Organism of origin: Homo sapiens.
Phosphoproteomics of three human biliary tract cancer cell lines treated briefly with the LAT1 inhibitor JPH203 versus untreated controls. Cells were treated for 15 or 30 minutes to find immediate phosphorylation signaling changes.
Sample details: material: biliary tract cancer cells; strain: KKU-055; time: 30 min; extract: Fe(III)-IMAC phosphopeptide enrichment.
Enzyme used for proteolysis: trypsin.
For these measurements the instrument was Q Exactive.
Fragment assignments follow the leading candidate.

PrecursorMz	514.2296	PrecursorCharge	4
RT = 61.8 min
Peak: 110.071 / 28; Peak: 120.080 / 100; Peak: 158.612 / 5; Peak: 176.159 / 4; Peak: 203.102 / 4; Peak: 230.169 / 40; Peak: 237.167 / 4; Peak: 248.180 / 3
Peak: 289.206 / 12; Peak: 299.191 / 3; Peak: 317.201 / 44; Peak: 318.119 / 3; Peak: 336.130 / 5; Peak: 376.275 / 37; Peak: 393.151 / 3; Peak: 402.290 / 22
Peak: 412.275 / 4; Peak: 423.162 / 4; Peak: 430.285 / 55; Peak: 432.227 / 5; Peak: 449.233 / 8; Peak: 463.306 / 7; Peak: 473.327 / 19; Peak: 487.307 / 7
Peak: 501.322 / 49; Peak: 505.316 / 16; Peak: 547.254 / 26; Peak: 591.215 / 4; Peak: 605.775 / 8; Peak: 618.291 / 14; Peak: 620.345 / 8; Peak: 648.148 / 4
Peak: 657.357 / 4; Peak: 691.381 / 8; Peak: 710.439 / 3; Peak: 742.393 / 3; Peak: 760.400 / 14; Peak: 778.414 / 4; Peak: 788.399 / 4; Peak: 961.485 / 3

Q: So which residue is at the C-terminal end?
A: Lysine, written K.

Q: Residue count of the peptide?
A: Its length is 13 residues.

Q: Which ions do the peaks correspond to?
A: 110.071 immonium H; 120.080 immonium F; 230.169 intact tag; 289.206 a1; 317.201 b1; 376.275 y1; 402.290 a2; 412.275 b2-H2O; 430.285 b2; 449.233 y6-H3PO4²⁺; 473.327 a3; 487.307 y2-H2O; 501.322 b3; 505.316 y2; 620.345 y3; 691.381 y4; 760.400 y5-H3PO4; 961.485 b7-H3PO4

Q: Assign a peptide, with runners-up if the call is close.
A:
1) (tmt)-SLAFDS(ph)EHS(ph)ADEK(tmt) | very strong

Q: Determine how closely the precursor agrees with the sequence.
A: Calculated m/z: 514.2285; error: +2.2 ppm.